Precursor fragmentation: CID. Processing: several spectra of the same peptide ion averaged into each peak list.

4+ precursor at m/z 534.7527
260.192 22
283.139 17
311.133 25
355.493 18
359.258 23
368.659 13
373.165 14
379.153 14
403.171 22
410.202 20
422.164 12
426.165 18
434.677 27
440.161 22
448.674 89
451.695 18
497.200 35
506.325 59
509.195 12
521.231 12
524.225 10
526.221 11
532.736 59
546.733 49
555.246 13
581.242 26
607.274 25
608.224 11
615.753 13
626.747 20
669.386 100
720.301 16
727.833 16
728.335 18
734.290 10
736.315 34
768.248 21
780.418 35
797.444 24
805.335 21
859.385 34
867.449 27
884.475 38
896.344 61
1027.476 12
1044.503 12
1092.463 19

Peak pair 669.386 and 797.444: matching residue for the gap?
A difference of 128.058 is observed; it matches glutamine (Q), residue mass 128.059.

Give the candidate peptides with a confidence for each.
* KDEPHEC(cam)PVC(cam)SQYFVLK (99%)

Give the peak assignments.
260.192 y2
283.139 internal YF-CO
311.133 internal YF
359.258 y3
368.659 b6^2
373.165 b3
379.153 internal SQY
410.202 internal YFV
440.161 b7-NH3^2
448.674 b7^2
497.200 b8^2
506.325 y4
526.221 internal SQYF
546.733 b9^2
607.274 b5
626.747 b10^2
669.386 y5
720.301 internal PHEC(cam)PV
734.290 b12^2
736.315 b6
780.418 y6-NH3
797.444 y6
867.449 y7-NH3
884.475 y7
896.344 b7
1027.476 y8-NH3
1044.503 y8
1092.463 b9

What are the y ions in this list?
y2, y3, y4, y5, y6, y7 and y8.

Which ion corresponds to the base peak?
The annotation at m/z 669.386 is y5, which stands for the last 5 residues (YFVLK), charge 1+.